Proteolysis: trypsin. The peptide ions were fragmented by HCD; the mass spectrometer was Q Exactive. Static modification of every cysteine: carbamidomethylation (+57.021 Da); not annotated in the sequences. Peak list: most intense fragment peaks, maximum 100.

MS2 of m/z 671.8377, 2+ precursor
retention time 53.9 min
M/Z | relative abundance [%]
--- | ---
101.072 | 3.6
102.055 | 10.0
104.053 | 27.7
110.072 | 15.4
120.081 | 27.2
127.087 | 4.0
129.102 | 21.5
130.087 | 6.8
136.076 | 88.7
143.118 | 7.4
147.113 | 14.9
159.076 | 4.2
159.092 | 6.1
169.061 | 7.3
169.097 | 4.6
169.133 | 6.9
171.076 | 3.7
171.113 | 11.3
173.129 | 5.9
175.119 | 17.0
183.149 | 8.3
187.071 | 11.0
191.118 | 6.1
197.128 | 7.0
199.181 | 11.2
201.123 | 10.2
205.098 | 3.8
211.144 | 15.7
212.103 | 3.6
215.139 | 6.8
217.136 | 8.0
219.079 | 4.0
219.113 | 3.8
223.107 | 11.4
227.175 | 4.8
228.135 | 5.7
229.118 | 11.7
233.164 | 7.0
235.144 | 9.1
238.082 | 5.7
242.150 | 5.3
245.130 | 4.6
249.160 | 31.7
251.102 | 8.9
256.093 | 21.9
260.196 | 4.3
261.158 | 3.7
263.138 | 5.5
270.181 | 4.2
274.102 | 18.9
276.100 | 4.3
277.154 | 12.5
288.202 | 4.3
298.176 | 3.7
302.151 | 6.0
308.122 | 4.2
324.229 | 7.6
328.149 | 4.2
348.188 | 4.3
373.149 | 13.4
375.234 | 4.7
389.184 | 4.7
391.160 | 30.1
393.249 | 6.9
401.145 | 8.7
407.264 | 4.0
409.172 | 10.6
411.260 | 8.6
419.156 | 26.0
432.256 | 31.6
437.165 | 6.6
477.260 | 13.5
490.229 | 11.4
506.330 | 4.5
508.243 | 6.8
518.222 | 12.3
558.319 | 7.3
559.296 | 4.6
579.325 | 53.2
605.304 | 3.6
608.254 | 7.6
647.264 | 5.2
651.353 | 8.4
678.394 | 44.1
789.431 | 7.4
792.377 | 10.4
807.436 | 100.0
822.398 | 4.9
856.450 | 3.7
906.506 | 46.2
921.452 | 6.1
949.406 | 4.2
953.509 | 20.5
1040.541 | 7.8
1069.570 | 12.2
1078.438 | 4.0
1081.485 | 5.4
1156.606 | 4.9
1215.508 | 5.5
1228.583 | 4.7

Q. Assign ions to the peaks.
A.
mz,ion
102.055,a1
120.081,imm. F
136.076,imm. Y
159.076,a2
169.061,b2-H2O
173.129,internal-SL-CO
175.119,y1
187.071,b2
201.123,internal-SL
205.098,internal-FG
223.107,internal-SY-CO
229.118,internal-VE
235.144,internal-YV-CO
251.102,internal-SY
256.093,b3-H2O
263.138,internal-YV
274.102,b3
288.202,y2
308.122,internal-GSY
375.234,y3
409.172,a4
419.156,b4-H2O
432.256,y4
437.165,b4
518.222,b5-H2O
579.325,y5
647.264,b6-H2O
678.394,y6
789.431,y7-H2O
807.436,y7
906.506,y8
1069.570,y9
1156.606,y10

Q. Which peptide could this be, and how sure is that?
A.
* EGSYVEVFGSLR 0.99
Probably co-isolated: LGMSPTSNFFIK, charge 2, m/z 671.35; its peaks: y1 147.113, b2 171.113, y2 260.196, b3 302.151, b4 389.184, y3 407.264, y8 953.509, y9 1040.541